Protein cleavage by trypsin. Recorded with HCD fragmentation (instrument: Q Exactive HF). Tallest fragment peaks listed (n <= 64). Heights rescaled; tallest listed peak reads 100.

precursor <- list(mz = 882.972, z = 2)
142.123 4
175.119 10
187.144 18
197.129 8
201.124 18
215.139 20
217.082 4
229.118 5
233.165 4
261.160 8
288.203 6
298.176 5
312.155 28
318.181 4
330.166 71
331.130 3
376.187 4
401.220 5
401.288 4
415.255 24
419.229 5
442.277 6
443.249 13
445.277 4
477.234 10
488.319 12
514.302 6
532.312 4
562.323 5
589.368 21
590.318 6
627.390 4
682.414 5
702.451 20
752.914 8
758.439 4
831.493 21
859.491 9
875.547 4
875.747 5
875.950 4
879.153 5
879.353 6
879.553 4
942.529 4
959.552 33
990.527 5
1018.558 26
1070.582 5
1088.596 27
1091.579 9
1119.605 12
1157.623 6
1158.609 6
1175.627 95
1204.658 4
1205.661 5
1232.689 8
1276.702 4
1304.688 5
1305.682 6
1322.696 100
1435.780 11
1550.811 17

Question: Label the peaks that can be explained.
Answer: y1 (175.119), y2 (288.203), y3 (401.288), y4 (488.319), y5 (589.368), y6 (702.451), y7 (831.493), y8 (959.552), y9 (1088.596), y10 (1175.627), y11 (1322.696), y12 (1435.780), y13 (1550.811), b2 (215.139), b3 (330.166), b4 (443.249), b5 (590.318), y8-NH3 (942.529), y9-H2O (1070.582), y10-H2O (1157.623), y10-NH3 (1158.609), y11-H2O (1304.688), b2-H2O (197.129), b3-H2O (312.155), a2 (187.144), a4 (415.255), a5 (562.323), int(SL) (201.124), int(TD) (217.082), int(DI) (229.118), int(IF-CO) (233.165), int(IF) (261.160), int(DIF) (376.187), int(TDIF) (477.234), y11-H2O isotope (1305.682)

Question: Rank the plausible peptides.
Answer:
#1 LTDIFSEQEITSLLR, probability 99%

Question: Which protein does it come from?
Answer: Slr1959 protein (slr1959, P74097), residues 515 to 529.

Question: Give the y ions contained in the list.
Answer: y1, y2, y3, y4, y5, y6, y7, y8, y9, y10, y11, y12 and y13.

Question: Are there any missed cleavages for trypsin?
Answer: Count: 0.